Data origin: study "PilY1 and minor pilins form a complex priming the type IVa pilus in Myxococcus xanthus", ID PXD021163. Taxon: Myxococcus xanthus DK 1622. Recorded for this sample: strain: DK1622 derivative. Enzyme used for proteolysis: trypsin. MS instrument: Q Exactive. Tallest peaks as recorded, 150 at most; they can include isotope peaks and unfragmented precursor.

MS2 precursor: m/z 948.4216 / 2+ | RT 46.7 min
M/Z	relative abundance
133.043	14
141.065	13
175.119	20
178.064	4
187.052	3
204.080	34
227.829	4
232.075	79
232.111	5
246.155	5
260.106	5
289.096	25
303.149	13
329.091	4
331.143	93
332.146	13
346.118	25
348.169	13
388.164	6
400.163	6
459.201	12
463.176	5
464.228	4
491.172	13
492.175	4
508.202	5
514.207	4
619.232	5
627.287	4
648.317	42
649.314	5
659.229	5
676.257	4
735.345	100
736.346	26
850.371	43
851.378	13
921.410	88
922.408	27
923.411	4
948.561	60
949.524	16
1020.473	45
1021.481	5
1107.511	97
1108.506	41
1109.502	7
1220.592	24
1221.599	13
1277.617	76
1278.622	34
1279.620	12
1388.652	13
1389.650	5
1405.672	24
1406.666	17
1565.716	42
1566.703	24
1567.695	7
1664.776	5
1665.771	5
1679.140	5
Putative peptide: C[Carbamidomethyl]AVC[Carbamidomethyl]QGLSVADSPSSMAR - very strong
Mods: carbamidomethylation on C1 and carbamidomethylation on C4 | Elemental formula: C74H126N24O28S3 | Monoisotopic mass: 1894.8336 Da | Mass error: -2.6 ppm | Intensity explained: 87% | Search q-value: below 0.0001 | Protein match: Cytochrome c-type biogenesis protein (MXAN_3235, Q1D7D9) | Residues: 46-63 | Protein's organism: Myxococcus xanthus | Observed mass: 1894.829 Da
Peak labels: [(133.04, "a1"), (175.12, "y1"), (204.08, "a2"), (232.08, "b2"), (232.11, "int(VC[Carbamidomethyl]-CO)"), (246.16, "y2"), (260.11, "int(VC[Carbamidomethyl])"), (289.10, "int(C[Carbamidomethyl]Q)"), (303.15, "a3"), (331.14, "b3"), (332.15, "b3 isotope"), (346.12, "int(C[Carbamidomethyl]QG)"), (388.16, "int(VC[Carbamidomethyl]Q)"), (459.20, "int(AVC[Carbamidomethyl]Q)"), (463.18, "a4"), (464.23, "y4"), (491.17, "b4"), (492.18, "b4 isotope"), (619.23, "b5"), (648.32, "y6"), (649.31, "y6 isotope"), (659.23, "b6-NH3"), (676.26, "b6"), (735.35, "y7"), (736.35, "y7 isotope"), (850.37, "y8"), (851.38, "y8 isotope"), (921.41, "y9"), (922.41, "y9 isotope"), (923.41, "y9 2nd isotope"), (1020.47, "y10"), (1021.48, "y10 isotope"), (1107.51, "y11"), (1108.51, "y11 isotope"), (1109.50, "y11 2nd isotope"), (1220.59, "y12"), (1221.60, "y12 isotope"), (1277.62, "y13"), (1278.62, "y13 isotope"), (1279.62, "y13 2nd isotope"), (1388.65, "y14-NH3"), (1389.65, "y14-NH3 isotope"), (1405.67, "y14"), (1406.67, "y14 isotope"), (1565.72, "y15"), (1664.78, "y16"), (1665.77, "y16 isotope")]